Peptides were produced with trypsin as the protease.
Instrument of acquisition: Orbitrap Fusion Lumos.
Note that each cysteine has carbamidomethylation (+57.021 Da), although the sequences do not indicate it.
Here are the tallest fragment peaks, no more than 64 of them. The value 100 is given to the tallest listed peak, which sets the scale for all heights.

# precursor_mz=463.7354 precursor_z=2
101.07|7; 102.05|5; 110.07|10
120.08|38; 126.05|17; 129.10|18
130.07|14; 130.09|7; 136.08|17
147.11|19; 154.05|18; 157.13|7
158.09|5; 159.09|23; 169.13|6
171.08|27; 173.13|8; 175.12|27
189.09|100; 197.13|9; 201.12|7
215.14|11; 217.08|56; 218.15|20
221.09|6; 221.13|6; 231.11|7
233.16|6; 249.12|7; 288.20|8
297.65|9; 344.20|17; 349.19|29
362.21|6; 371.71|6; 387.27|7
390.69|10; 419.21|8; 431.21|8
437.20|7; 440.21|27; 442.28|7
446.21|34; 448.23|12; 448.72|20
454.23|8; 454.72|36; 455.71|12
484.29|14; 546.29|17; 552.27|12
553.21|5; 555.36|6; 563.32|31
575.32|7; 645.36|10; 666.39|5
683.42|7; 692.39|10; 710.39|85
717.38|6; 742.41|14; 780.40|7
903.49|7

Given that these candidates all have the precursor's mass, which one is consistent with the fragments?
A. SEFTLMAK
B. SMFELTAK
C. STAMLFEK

A, SEFTLMAK.

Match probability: 0.99
Annotated peaks: 189.09 a2 | 710.39 y6 | 217.08 b2 | 120.08 imm F | 563.32 y5 | 349.19 y3 | 218.15 y2 | 147.11 y1 | 129.10 y1-H2O | 344.20 internal-FTL-H2O | 546.29 y5-NH3 | 215.14 internal-TL | 692.39 y6-H2O | 197.13 internal-TL-H2O | 249.12 internal-FT | 130.09 y1-NH3 | 231.11 internal-FT-H2O | 201.12 y2-NH3 | 221.13 internal-FT-CO | 362.21 internal-FTL | 102.05 imm E